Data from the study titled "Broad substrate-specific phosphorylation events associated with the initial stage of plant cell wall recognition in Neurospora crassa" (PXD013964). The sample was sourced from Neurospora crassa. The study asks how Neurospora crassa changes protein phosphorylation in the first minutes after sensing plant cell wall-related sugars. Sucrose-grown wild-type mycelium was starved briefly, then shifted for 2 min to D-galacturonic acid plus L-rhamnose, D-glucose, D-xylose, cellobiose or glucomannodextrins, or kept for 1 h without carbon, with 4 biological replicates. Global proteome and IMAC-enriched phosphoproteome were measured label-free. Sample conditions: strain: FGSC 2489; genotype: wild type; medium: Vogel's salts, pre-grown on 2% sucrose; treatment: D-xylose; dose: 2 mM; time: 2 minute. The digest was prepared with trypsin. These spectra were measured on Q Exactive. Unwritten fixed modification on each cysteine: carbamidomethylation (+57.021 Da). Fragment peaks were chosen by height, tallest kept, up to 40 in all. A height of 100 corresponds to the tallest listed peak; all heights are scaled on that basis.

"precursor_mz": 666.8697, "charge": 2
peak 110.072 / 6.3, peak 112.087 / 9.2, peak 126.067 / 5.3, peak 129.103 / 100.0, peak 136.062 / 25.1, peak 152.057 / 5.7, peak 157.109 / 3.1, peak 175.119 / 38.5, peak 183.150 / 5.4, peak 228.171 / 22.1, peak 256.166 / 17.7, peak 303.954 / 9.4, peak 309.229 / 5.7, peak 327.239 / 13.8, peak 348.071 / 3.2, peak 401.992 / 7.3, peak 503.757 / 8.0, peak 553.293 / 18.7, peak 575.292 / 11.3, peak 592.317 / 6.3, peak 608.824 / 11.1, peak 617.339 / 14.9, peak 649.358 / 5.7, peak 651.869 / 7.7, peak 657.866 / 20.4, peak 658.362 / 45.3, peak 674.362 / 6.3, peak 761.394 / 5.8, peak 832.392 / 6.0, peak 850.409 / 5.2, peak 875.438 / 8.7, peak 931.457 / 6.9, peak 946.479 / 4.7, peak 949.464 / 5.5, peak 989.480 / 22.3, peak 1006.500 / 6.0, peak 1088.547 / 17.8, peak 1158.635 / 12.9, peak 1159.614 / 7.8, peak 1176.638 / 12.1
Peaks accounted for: y1 +R 175.119, y5 592.317, y9 1006.500, y9++ 503.757, y10++ +V 553.293, y11++ +K 617.339, b2 +VK 228.171, b3 +V 327.239, b11 1158.635, y1-H2O 157.109, y5-NH3 575.292, y6-NH3 674.362, y7-NH3 761.394, y8-NH3 875.438, y9-NH3 989.480, y10-NH3 1088.547, y11-NH3++ 608.824, b3-H2O 309.229, parent-H2O++ 657.866, parent-NH3++ 658.362, imm R-NH3 112.087
Match: VKVNNSVSSSRR
Match probability: 90%
Runners-up: none found
Theoretical neutral mass: 1331.7270 Da; Precursor error: -1.6 ppm; Matched intensity: 55%; Backbone bonds with an ion: 5 of 11; Taxon: Neurospora crassa; Neutral mass: 1331.725 Da; Residues the ladder does not order: N4-V7, S8-R11